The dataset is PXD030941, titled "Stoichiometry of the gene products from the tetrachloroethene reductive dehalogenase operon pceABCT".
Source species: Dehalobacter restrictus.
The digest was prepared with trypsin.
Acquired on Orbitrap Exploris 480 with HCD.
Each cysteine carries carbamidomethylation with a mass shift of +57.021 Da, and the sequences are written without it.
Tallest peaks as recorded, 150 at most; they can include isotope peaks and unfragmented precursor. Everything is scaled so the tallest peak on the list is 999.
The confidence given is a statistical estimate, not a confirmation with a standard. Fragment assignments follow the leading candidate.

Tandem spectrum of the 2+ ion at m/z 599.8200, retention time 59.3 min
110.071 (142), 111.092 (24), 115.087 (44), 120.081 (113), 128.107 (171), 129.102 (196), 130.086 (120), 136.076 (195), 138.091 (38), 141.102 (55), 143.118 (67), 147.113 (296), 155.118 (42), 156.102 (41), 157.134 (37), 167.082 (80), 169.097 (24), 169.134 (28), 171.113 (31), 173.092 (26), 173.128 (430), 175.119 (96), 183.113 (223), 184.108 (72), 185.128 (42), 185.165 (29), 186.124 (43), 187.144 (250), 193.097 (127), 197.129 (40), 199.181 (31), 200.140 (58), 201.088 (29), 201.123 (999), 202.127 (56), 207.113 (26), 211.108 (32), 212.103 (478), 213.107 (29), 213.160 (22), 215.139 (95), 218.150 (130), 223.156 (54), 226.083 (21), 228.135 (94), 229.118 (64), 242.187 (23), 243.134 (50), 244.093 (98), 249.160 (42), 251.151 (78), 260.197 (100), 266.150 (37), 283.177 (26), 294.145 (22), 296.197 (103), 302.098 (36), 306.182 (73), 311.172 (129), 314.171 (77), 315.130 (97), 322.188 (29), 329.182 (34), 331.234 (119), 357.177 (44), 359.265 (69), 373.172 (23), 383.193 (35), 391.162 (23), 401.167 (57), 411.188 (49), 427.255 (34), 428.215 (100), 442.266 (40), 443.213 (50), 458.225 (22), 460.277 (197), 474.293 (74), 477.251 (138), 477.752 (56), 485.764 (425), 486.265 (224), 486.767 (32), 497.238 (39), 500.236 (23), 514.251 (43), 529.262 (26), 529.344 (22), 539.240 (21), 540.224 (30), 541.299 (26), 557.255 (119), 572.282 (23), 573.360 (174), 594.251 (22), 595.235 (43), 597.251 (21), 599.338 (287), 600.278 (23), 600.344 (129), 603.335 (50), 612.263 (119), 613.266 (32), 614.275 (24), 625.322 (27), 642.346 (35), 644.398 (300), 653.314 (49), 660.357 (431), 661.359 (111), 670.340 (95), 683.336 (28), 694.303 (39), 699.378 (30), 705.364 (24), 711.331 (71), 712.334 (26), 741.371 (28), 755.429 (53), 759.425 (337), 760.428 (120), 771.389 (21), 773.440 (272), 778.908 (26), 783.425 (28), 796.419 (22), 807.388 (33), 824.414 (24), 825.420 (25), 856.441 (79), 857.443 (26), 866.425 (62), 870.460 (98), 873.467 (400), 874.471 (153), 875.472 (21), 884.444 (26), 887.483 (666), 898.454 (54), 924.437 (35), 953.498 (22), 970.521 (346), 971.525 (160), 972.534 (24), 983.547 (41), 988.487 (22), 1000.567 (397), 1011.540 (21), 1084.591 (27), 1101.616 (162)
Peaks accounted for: 147.113 y1 +K, 260.197 y2 +L, 359.265 y3 +V, 474.293 y4 +D, 603.335 y5 +E, 660.357 y6 +G, 759.425 y7 +V, 873.467 y8 +N, 970.521 y9 +P, 485.764 y9++, 229.118 b2 +DI, 129.102 y1-H2O, 130.086 y1-NH3, 242.187 y2-H2O, 642.346 y6-H2O, 856.441 y8-NH3, 953.498 y9-NH3, 477.251 y9-NH3++, 211.108 b2-H2O, 201.123 a2, 302.098 GED internal, 311.172 PNV internal, 401.167 VGED internal, 497.238 PNVGE internal, 612.263 PNVGED internal, 202.127 a2 M+1, 477.752 y9-NH3++ M+1, 486.265 y9++ M+1, 486.767 y9++ M+2, 613.266 PNVGED internal M+1, 614.275 PNVGED internal M+2, 661.359 y6 M+1, 760.428 y7 M+1, 857.443 y8-NH3 M+1, 874.471 y8 M+1, 875.472 y8 M+2, 971.525 y9 M+1, 972.534 y9 M+2
Matches:
1) DIPNVGEDVLK (confidence 99%)
Modified residues: none; Calculated mass: 1197.6241 Da; Precursor error: +1.1 ppm; Precursor neutral mass: 1197.625 Da